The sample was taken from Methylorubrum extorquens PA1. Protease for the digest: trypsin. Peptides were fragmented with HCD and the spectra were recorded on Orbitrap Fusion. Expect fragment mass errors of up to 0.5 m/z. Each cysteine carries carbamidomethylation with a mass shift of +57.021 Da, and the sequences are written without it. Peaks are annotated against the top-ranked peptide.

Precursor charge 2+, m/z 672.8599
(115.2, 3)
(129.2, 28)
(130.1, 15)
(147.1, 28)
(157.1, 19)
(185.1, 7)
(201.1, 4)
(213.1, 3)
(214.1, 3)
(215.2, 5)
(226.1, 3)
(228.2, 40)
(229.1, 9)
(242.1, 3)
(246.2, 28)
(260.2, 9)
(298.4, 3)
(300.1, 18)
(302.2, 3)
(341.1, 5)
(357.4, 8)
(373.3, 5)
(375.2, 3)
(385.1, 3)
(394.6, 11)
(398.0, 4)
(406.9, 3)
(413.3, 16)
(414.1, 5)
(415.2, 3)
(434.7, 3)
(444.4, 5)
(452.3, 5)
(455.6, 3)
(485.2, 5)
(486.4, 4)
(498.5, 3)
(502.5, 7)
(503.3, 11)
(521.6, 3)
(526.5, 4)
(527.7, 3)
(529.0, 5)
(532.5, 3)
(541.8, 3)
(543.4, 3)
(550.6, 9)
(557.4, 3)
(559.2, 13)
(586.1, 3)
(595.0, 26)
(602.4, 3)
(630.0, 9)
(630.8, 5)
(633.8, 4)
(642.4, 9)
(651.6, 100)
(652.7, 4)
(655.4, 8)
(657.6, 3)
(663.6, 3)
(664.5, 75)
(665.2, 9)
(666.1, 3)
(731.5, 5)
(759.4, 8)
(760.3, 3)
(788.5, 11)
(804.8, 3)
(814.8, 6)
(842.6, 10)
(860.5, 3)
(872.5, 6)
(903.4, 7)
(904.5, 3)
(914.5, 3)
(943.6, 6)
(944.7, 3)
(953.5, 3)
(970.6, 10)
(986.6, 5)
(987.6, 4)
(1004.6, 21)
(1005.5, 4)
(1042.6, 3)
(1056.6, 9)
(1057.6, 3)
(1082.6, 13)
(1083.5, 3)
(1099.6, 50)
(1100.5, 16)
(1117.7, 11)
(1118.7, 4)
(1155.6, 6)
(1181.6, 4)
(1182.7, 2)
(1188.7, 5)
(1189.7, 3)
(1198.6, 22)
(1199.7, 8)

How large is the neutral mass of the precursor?
1343.705 Da; that is (m/z − 1.00728) times 2.

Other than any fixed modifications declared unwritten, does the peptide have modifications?
Yes. Mods: carbamylation on the N-terminus.

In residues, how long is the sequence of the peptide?
It has 11 residues.

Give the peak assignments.
129.2 = a1 or y1-H2O | 147.1 = y1 | 157.1 = b1 | 228.2 = b2 | 246.2 = y2 | 375.2 = y3 | 452.3 = y7^2+ | 503.3 = y4 | 557.4 = b5 | 595.0 = y10^2+ | 788.5 = y6 | 842.6 = b7 | 903.4 = y7 | 904.5 = y7 M+1 | 953.5 = b8-NH3 | 970.6 = b8 | 986.6 = y8-H2O | 1004.6 = y8 | 1005.5 = y8 M+1 | 1082.6 = b9-NH3 | 1083.5 = b9-NH3 M+1 | 1099.6 = b9 | 1100.5 = b9 M+1 | 1117.7 = y9 | 1118.7 = y9 M+1 | 1181.6 = b10-NH3 | 1182.7 = b10-NH3 M+1 | 1188.7 = y10 | 1189.7 = y10 M+1 | 1198.6 = b10 | 1199.7 = b10 M+1

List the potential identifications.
{"(carb)-LALTDREQEVK": "fairly confident"}

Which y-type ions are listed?
y1, y2, y3, y4, y6, y7, y8, y9 and y10.

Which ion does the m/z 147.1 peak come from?
The peak at m/z 147.1 is the ion y1, which here means the last residue (K), charge 1+.